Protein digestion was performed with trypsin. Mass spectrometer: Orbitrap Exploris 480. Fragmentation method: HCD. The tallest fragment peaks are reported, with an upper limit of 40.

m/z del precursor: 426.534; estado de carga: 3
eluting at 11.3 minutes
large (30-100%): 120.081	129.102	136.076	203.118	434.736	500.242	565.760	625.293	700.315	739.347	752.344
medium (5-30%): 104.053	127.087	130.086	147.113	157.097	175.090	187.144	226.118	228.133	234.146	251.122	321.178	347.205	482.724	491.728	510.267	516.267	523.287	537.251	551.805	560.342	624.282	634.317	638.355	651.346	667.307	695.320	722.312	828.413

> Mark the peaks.
104.05: imm(M), 120.08: imm(F), 129.10: y1-18, 130.09: y1-17, 136.08: imm(Y), 147.11: y1, 234.15: y2, 251.12: a2, 321.18: y3, 491.73: y9-17^2, 500.24: y9^2, 537.25: y5, 565.76: y10^2, 700.32: y6, 828.41: y7

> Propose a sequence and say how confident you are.
1. FMGNKYSESSK (prob. 99%)
Further peaks fit a co-eluting peptide: VGASMGMAK/2 at m/z 426.21, with 157.10: b2, 228.13: b3, 624.28: y6, 695.32: y7, 752.34: y8